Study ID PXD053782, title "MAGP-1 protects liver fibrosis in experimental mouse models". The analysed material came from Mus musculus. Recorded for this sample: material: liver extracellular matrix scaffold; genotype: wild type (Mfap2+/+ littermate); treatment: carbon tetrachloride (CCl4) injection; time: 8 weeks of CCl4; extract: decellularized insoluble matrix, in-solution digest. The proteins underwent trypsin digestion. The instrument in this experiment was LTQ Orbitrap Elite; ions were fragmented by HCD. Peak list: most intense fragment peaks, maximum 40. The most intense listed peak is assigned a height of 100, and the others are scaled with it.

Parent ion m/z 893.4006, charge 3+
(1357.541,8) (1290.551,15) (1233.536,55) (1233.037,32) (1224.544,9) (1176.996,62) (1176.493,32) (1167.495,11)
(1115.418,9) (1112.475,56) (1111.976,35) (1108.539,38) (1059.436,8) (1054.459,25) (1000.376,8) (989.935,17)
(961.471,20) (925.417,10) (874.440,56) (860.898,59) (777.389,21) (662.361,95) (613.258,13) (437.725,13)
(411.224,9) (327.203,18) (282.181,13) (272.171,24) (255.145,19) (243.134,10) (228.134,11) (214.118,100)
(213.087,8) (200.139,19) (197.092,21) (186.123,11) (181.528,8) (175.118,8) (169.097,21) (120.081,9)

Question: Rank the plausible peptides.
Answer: VNLEDEEEPRDEDFSPDGGYIPR
Conf.: 0.99

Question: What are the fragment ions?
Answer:
* 175.12 = y1
* 272.17 = y2
* 662.36 = y6
* 777.39 = y7
* 874.44 = y8
* 437.73 = y8++
* 961.47 = y9
* 1108.54 = y10
* 860.90 = y15++
* 925.42 = y16++
* 989.94 = y17++
* 1054.46 = y18++
* 1111.98 = y19++
* 1176.49 = y20++
* 1233.04 = y21++
* 214.12 = b2
* 327.20 = b3
* 255.15 = y2-NH3
* 1167.50 = y20-H2O++
* 197.09 = b2-NH3
* 186.12 = a2
* 200.14 = int NL-CO
* 213.09 = int PD
* 228.13 = int NL
* 243.13 = int LE
* 613.26 = int PRDED
* 120.08 = F immonium
* 1112.48 = y19++ iso1
* 1177.00 = y20++ iso1
* 1233.54 = y21++ iso1

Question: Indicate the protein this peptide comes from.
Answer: Thioredoxin domain-containing protein 12 (Txndc12, Q9CQU0), residues 90 to 112.

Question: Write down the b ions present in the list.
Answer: b2 and b3.